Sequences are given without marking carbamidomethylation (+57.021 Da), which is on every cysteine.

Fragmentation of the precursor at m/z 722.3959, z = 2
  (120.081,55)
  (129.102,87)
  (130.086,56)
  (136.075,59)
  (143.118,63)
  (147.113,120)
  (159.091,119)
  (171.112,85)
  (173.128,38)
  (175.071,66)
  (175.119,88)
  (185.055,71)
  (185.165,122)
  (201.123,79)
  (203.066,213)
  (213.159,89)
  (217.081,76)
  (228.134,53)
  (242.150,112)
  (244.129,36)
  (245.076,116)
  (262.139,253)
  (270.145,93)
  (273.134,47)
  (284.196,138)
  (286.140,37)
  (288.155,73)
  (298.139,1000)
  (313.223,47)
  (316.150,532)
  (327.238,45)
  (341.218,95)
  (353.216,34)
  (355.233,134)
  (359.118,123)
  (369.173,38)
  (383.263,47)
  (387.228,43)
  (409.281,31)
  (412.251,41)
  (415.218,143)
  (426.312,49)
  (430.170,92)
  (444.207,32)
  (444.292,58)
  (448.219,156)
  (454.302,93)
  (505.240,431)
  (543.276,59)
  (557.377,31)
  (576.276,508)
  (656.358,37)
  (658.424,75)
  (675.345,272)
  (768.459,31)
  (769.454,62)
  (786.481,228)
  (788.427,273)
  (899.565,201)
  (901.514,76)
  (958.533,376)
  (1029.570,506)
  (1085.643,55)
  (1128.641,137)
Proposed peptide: DSLVAGILVAGWDK (very high)
Modifications: none; Explained intensity: 78%; Backbone bonds with an ion: 12 of 13; Precursor neutral mass: 1442.777 Da; Order taken from the database: D1-S2
Assignments:
ion	m/z
y1+ +K	147.113
y2+ +D	262.139
y3+ +W	448.219
y4+ +G	505.240
y5+ +A	576.276
y6+ +V	675.345
y7+ +L	788.427
y8+ +I	901.514
y9+ +G	958.533
y10+ +A	1029.570
y11+ +V	1128.641
b2+ +DS	203.066
b3+ +L	316.150
b4+ +V	415.218
b6+ +AG	543.276
b7+ +I	656.358
y1-H2O+	129.102
y1-NH3+	130.086
y2-H2O+	244.129
b2-H2O+	185.055
b3-H2O+	298.139
a2+	175.071
a3+	288.155
internal-VA-CO	143.118
internal-VA	171.112
internal-SL-CO	173.128
internal-LV-CO	185.165
internal-SL	201.123
internal-LV	213.159
internal-VAG	228.134
internal-AGI	242.150
internal-LVA	284.196
internal-LVAG	341.218
internal-AGIL	355.233
internal-GILV	383.263
internal-AGWD	430.170
Imm-W	159.091

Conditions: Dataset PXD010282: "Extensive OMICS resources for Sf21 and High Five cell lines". Organisms in this study: Spodoptera frugiperda and Trichoplusia ni. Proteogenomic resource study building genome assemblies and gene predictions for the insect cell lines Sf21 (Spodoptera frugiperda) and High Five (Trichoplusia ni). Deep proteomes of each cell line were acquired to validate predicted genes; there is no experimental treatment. Proteolytic enzyme: trypsin. Where isotope peaks gave a fragment's charge, it was converted to its singly charged m/z.